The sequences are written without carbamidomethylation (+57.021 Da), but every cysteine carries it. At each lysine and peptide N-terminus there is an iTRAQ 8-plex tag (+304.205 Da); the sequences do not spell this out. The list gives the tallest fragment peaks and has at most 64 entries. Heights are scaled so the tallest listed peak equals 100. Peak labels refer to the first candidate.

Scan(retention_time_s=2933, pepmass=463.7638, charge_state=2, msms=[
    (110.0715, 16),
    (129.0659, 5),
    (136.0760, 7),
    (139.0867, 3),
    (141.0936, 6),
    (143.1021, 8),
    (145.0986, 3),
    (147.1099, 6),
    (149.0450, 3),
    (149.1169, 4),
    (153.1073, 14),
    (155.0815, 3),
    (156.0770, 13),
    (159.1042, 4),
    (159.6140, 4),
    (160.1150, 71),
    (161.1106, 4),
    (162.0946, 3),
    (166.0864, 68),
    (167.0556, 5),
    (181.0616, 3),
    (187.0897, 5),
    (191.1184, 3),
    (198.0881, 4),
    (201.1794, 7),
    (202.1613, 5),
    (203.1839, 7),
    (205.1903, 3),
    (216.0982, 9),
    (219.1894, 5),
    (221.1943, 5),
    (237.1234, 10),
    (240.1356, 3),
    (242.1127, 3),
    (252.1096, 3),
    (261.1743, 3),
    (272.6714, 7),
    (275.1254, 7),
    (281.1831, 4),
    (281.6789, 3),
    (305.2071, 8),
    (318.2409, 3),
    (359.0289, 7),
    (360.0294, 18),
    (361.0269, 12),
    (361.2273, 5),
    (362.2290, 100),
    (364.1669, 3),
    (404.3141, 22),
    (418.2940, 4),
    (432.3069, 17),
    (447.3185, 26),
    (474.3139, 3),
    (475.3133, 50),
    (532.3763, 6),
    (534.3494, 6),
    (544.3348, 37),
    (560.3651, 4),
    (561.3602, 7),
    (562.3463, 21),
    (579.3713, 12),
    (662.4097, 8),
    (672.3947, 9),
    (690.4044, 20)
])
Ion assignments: 166.0864 y1, 198.0881 internal-GGT-H2O, 216.0982 internal-GGT, 237.1234 y2, 418.2940 b1, 447.3185 a2, 475.3133 b2, 662.4097 a5, 672.3947 b5-H2O, 690.4044 b5
Peptide candidates:
- LGGTGAF	85%
Elemental formula: C35[13C]7H67N10[15N]O12 | Calculated mass: 925.5176 Da | Mass error: -4.9 ppm | Cleavages seen: 4 of 6 | Termini: one end was not made by the enzyme | Order not shown by the fragments: G3-G5

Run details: Taxonomy: Sus scrofa domesticus. Sample conditions: run type: fraction series; strain: Duroc x Landrace x Large White crossbred; material: longissimus dorsi skeletal muscle; multiplexed diets: control (1.31% lysine), lysine deficiency (0.83% lysine), lysine rescue, pooled reference; fraction: 14. The digest was prepared with trypsin. The mass spectrometer used was Orbitrap Fusion, with HCD as the fragmentation method.